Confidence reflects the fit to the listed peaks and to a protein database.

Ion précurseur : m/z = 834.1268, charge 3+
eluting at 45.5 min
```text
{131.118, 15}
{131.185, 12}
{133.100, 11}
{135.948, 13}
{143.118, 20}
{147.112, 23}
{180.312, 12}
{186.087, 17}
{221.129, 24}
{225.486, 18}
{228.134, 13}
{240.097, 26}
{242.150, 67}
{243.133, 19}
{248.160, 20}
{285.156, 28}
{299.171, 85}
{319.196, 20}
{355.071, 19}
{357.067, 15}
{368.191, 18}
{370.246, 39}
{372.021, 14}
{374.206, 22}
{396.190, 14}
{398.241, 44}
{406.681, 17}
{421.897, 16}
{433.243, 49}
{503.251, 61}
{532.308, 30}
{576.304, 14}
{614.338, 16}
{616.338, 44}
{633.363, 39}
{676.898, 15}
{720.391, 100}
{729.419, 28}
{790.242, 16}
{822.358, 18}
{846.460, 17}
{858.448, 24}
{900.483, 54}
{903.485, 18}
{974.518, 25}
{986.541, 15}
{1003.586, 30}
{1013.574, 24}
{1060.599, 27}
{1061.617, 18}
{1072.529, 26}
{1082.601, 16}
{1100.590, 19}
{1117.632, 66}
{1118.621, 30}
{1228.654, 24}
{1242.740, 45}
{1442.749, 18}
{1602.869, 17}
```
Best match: LQGVPYLEILEQGGGILSTVNATK 0.99
PTMs: none
Molecular formula: C112H186N28O36
Mass error: +0.0 ppm
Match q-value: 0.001
Precursor neutral mass: 2499.359 Da
Assigned peaks:
```text
{131.118, 15} none
{131.185, 12} none
{133.100, 11} none
{135.948, 13} none
{143.118, 20} none
{147.112, 23} y1+
{180.312, 12} none
{186.087, 17} int(QG)
{221.129, 24} none
{225.486, 18} none
{228.134, 13} int(GGI)
{240.097, 26} none
{242.150, 67} b2+
{243.133, 19} int(LE)
{248.160, 20} y2+
{285.156, 28} int(QGV)
{299.171, 85} b3+
{319.196, 20} y3+
{355.071, 19} none
{357.067, 15} none
{368.191, 18} none
{370.246, 39} a4+
{372.021, 14} none
{374.206, 22} int(PYL)
{396.190, 14} none
{398.241, 44} b4+
{406.681, 17} none
{421.897, 16} none
{433.243, 49} y4+
{503.251, 61} int(PYLE)
{532.308, 30} y5+
{576.304, 14} none
{614.338, 16} y13-H2O++
{616.338, 44} y6-NH3+
{633.363, 39} y6+
{676.898, 15} none
{720.391, 100} y7+
{729.419, 28} int(PYLEIL)
{790.242, 16} none
{822.358, 18} none
{846.460, 17} none
{858.448, 24} none
{900.483, 54} b8+
{903.485, 18} none
{974.518, 25} none
{986.541, 15} y10-NH3+
{1003.586, 30} y10+
{1013.574, 24} b9+
{1060.599, 27} y11+
{1061.617, 18} none
{1072.529, 26} none
{1082.601, 16} none
{1100.590, 19} y12-NH3+
{1117.632, 66} y12+
{1118.621, 30} none
{1228.654, 24} y13-NH3+
{1242.740, 45} none
{1442.749, 18} none
{1602.869, 17} none
```

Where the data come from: Proteins were digested with trypsin. Mass spectrometer Q Exactive HF, fragmentation HCD.